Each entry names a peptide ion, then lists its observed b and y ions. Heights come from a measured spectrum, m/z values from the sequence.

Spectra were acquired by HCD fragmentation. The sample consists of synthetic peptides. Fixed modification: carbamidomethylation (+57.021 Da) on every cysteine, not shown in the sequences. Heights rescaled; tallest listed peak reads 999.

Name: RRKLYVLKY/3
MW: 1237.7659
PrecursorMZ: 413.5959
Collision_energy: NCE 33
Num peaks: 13
157.108 25 b2^2
182.081 976 y1
221.156 33 b3^2
310.176 112 y2
313.210 58 b2
359.230 364 b5^2
408.764 909 b6^2
465.306 999 b7^2
529.353 988 b8^2
554.389 34 b4
717.452 107 b5
816.520 166 b6
929.604 52 b7

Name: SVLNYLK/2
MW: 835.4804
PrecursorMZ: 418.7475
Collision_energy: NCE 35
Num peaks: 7
147.113 311 y1
187.108 407 b2
260.197 413 y2
423.260 334 y3
537.303 323 y4
650.387 999 y5
749.456 16 y6

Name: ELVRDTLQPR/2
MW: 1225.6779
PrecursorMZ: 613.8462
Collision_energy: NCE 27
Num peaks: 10
175.119 221 y1
243.134 169 b2
272.172 490 y2
400.230 178 y3
498.303 138 b4
549.325 999 y9^2
729.389 436 y6
827.462 144 b7
955.521 833 b8
1052.573 106 b9

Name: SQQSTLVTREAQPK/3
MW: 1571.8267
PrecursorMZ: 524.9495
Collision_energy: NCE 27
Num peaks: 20
147.113 8 y1
216.098 257 b2
244.166 83 y2
344.156 26 b3
364.706 2 y6^2
372.224 2 y3
415.230 18 y7^2
431.188 6 b4
443.261 11 y4
464.764 35 y8^2
501.272 3 b9^2
521.306 41 y9^2
571.830 82 y10^2
615.346 403 y11^2
679.375 999 y12^2
743.405 5 y13^2
829.453 8 y7
928.521 7 y8
1041.605 2 y9
1142.653 2 y10

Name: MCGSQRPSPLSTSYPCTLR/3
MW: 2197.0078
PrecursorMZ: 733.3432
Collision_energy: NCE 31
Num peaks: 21
175.119 245 y1
292.078 223 b2
323.671 138 y5^2
501.218 60 b9^2
557.760 127 b10^2
601.276 139 b11^2
646.334 991 y5
647.827 80 y11^2
809.397 213 y6
881.949 60 y15^2
896.429 373 y7
904.376 85 b8
905.389 75 b16^2
925.465 66 y16^2
953.976 999 y17^2
997.477 265 y8
1033.991 424 y18^2
1084.509 321 y9
1114.513 119 b10
1197.593 65 y10
1478.731 60 y13

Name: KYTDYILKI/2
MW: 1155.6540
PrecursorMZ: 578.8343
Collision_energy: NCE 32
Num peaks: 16
132.102 106 y1
260.197 999 y2
292.166 180 b2
373.281 262 y3
393.213 80 b3
486.365 32 y4
508.240 225 b4
513.287 51 b8^2
649.428 101 y5
671.304 303 b5
764.455 93 y6
784.388 753 b6
865.503 303 y7
897.472 775 b7
1025.567 48 b8
1028.566 370 y8

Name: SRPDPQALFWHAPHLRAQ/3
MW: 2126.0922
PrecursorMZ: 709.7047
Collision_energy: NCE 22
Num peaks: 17
244.140 64 b2
361.209 75 y6^2
456.220 424 b4
465.257 185 y8^2
506.764 61 b9^2
558.297 149 y9^2
631.831 79 y10^2
668.333 654 b11^2
703.852 999 b12^2
721.410 865 y6
792.448 307 y7
836.447 474 y14^2
865.453 95 b8
929.506 145 y8
942.487 160 y16^2
1012.521 254 b9
1198.600 210 b10

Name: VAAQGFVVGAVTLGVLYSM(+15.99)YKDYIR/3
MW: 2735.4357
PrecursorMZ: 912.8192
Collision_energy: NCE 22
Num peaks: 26
171.113 248 b2
175.119 23 y1
242.150 176 b3
370.208 331 b4
427.230 109 b5
451.266 34 y3
574.298 291 b6
673.367 291 b7
694.388 22 y5
762.382 54 y12^2
772.435 206 b8
818.924 33 y13^2
829.457 56 b9
869.448 91 y14^2
900.494 38 b10
918.982 102 y15^2
954.500 154 y16^2
983.011 999 y17^2
999.562 34 b11
1032.545 818 y18^2
1082.080 681 y19^2
1155.614 303 y20^2
1184.125 815 y21^2
1248.154 206 y22^2
1283.672 111 y23^2
1319.191 33 y24^2

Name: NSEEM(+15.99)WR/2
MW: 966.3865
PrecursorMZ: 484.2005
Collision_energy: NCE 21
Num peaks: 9
175.119 202 y1
202.082 699 b2
331.125 162 b3
361.198 175 y2
427.179 402 y6^2
508.234 218 y3
637.276 815 y4
766.319 999 y5
853.351 207 y6

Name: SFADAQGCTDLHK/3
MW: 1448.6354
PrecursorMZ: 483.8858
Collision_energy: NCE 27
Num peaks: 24
147.113 107 y1
199.132 4 y3^2
235.108 468 b2
284.172 123 y2
306.145 47 b3
387.184 22 y6^2
397.256 76 y3
415.695 51 y7^2
421.172 24 b4
479.724 124 y8^2
492.209 25 b5
512.283 59 y4
515.243 375 y9^2
572.756 329 y10^2
608.275 999 y11^2
613.330 135 y5
620.267 7 b6
677.289 4 b7
681.809 46 y12^2
773.361 99 y6
830.383 568 y7
958.441 62 y8
1029.478 42 y9
1144.505 12 y10

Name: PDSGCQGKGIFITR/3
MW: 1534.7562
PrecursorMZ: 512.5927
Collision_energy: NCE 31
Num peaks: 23
175.119 67 y1
213.087 175 b2
276.167 63 y2
300.119 36 b3
389.251 82 y3
417.763 14 y7^2
444.187 38 b9^2
446.274 16 y8^2
510.303 39 y9^2
517.171 26 b5
536.319 311 y4
574.264 14 b11^2
590.319 85 y10^2
618.830 138 y11^2
645.230 12 b6
649.403 72 y5
662.346 601 y12^2
706.425 464 y6
719.859 999 y13^2
834.520 54 y7
887.368 17 b9
891.541 156 y8
1019.600 47 y9

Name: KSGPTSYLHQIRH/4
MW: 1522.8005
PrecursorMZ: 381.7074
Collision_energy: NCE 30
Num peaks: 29
137.081 37 b3^2
156.077 382 y1
216.134 40 b2
230.798 12 y5^3
236.132 18 b5^2
268.493 25 y6^3
273.156 632 b3
277.164 257 y4^2
312.178 151 y2
322.847 59 y7^3
345.693 999 y5^2
351.858 39 y8^3
370.208 137 b4
402.235 659 y6^2
417.891 35 y10^3
425.262 257 y3
456.918 6 b12^3
471.256 70 b5
483.767 431 y7^2
527.283 737 y8^2
553.320 732 y4
558.288 52 b6
577.807 174 y9^2
626.333 10 y10^2
690.379 344 y5
721.352 12 b7
803.464 95 y6
966.527 16 y7
1053.559 9 y8